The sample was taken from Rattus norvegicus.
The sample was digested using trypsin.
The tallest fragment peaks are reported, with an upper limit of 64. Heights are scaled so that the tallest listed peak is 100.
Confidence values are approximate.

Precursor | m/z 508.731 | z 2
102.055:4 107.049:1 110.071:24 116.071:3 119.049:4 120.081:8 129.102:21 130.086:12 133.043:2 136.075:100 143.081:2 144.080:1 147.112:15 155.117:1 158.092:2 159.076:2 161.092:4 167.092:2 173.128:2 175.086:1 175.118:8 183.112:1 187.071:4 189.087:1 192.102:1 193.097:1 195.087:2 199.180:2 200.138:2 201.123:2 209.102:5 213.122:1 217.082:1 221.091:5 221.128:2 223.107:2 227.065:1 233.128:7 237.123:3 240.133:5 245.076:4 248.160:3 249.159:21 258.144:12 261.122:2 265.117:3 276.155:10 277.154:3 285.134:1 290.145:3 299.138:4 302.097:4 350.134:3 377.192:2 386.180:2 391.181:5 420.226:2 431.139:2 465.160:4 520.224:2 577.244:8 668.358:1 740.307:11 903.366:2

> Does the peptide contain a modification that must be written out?
The answer is no.

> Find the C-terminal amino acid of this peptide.
That is lysine (K).

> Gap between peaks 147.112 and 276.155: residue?
Spacing 129.043 -> glutamate (E), residue mass 129.043.

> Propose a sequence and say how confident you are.
LYYGEDEK
How sure: high

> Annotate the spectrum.
| m/z | ion |
|---|---|
| 147.112 | y1 |
| 276.155 | y2 |
| 391.181 | y3 |
| 520.224 | y4 |
| 577.244 | y5 |
| 740.307 | y6 |
| 903.366 | y7 |
| 277.154 | b2 |
| 129.102 | y1-H2O |
| 130.086 | y1-NH3 |
| 258.144 | y2-H2O |
| 249.159 | a2 |
| 159.076 | int(GE-CO) |
| 187.071 | int(GE) |
| 193.097 | int(YG-CO) |
| 217.082 | int(ED-CO) |
| 221.091 | int(YG) |
| 227.065 | int(ED-H2O) |
| 245.076 | int(ED) |
| 302.097 | int(GED) |
| 350.134 | int(YGE) |
| 431.139 | int(GEDE) |
| 465.160 | int(YGED) |
| 102.055 | Imm-E |
| 136.075 | Imm-Y |